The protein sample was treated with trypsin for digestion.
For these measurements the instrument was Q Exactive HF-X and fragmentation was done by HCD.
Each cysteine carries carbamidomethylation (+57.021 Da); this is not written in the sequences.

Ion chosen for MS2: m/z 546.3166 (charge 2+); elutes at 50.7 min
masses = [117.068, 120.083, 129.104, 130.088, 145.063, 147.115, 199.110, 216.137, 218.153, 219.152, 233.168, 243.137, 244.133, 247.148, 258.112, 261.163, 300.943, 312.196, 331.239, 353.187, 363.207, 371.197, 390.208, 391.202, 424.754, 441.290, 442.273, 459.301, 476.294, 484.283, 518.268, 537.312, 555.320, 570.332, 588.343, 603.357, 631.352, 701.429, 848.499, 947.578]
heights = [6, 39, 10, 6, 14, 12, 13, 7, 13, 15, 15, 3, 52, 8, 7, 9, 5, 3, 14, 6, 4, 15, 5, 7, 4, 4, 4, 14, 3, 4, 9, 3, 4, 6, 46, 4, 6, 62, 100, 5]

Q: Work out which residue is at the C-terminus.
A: Lysine (K)

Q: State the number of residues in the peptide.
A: A total of 10 residues.

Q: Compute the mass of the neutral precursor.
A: 1090.619 Da, from (m/z − 1.00728) × 2.

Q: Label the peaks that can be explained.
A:
y1 +K 147.12
y2 +A 218.15
y3 +L 331.24
y4 +Q 459.30
y5 +E 588.34
y6 +L 701.43
y7 +F 848.50
y7++ 424.75
y8 +V 947.58
b2 +SG 145.06
b3 +V 244.13
b4 +F 391.20
y1-H2O 129.10
y1-NH3 130.09
y4-H2O 441.29
y4-NH3 442.27
y5-H2O 570.33
a2 117.07
a3 216.14
a4 363.21
parent-H2O++ 537.31
int(VF-CO) 219.15
int(FL-CO) 233.17
int(LE) 243.14
int(VF) 247.15
int(EQ) 258.11
int(FL) 261.16
int(LEQ-H2O) 353.19
int(LEQ) 371.20
int(FLE) 390.21
int(LEQL) 484.28
int(FLEQ) 518.27
imm F 120.08

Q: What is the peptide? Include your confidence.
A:
* SGVFLEQLAK: 99%

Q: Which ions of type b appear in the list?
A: b2, b3 and b4.

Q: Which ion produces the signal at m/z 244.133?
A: At m/z 244.133: b3, corresponding to the first 3 residues (SGV), charge 1+.

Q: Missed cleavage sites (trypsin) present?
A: No missed sites.